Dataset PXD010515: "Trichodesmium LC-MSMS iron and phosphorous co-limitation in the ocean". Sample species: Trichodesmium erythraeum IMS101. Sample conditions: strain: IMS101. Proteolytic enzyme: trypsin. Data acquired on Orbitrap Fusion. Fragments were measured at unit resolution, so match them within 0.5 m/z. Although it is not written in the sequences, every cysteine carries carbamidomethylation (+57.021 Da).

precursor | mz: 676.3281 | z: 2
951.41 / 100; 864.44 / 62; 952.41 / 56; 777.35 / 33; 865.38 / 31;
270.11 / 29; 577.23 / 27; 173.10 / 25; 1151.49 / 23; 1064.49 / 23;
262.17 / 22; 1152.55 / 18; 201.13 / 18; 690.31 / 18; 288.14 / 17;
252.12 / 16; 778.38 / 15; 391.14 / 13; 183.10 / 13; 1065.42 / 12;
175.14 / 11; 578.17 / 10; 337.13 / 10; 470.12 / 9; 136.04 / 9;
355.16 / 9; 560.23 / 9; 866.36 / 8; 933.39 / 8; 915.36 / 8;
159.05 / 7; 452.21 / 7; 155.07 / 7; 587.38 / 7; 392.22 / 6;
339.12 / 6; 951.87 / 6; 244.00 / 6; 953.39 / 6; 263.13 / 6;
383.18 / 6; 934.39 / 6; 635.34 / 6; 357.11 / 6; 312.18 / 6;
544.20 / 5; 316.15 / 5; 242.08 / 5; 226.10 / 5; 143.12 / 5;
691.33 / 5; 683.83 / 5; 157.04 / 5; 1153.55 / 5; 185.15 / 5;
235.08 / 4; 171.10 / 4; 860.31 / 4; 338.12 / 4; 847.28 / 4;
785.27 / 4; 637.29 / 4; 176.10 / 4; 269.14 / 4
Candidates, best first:
* EASLSSSLWESR - almost certain
Molecular formula: C57H90N16O22
Precursor error: +0.1 ppm
Backbone bonds with an ion: 10 of 11
Protein: glutamate synthase (ferredoxin) (Tery_0466, Q119A1)
Residues: 271-282
Taxon: Trichodesmium erythraeum
Residues whose order the peaks leave open: E1-A2
Matched peaks: y(8) = 951.41; y(7) = 864.44; y(6) = 777.35; y(7) isotope = 865.38; b(3)-H2O = 270.11; y(4) = 577.23; a(2) = 173.10; y(10) = 1151.49; y(9) = 1064.49; y(2) = 262.17; y(10) isotope = 1152.55; b(2) = 201.13; y(5) = 690.31; b(3) = 288.14; y(6) isotope = 778.38; y(3) = 391.14; b(2)-H2O = 183.10; y(9) isotope = 1065.42; y(1) = 175.14; y(4) isotope = 578.17; b(5)-H2O = 470.12; y(4)-NH3 = 560.23; y(8)-H2O or a(9) = 933.39; immonium W = 159.05; b(4)-H2O = 383.18; y(5) isotope = 691.33; y(1)-H2O = 157.04; y(7)-NH3 = 847.28